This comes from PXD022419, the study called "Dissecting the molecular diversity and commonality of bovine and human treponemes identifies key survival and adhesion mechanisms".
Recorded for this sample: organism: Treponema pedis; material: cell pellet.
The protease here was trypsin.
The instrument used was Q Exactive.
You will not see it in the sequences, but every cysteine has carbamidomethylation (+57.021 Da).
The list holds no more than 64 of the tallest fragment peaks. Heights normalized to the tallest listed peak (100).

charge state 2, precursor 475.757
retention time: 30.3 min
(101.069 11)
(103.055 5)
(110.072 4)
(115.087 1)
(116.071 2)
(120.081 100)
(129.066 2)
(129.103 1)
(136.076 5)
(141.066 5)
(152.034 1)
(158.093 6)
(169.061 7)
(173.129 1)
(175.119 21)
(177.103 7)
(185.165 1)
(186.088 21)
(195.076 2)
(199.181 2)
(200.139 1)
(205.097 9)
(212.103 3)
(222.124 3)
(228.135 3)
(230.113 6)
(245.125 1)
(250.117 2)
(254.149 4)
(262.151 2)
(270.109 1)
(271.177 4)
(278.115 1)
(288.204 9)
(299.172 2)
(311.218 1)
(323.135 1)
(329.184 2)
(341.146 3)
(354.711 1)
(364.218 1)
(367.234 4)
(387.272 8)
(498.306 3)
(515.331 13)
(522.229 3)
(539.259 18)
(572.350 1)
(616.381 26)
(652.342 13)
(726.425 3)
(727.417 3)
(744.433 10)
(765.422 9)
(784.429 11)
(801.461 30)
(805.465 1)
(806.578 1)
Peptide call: ANLINYSR
Confidence: very strong
Modified residues: none | Source protein: MscS family small conductance mechanosenstiveion channel (tpn32, S6A0L1) | Residues: 190-197 | Measured neutral mass: 949.499 Da | Stretches of unproven order: A1-N2, N5-Y6
Assigned peaks: 175.119 y1; 186.088 b2; 539.259 y4; 652.342 y5; 765.422 y6; 169.061 b2-NH3; 158.093 a2; 136.076 immonium Y; 271.177 a3; 522.229 y4-NH3; 262.151 y2; 299.172 b3; 245.125 y2-NH3
Likely co-fragmented peptide: FGQTQVLR (2+), giving 205.097 b2; 288.204 y2; 387.272 y3; 515.331 y4; 616.381 y5; 744.433 y6; 801.461 y7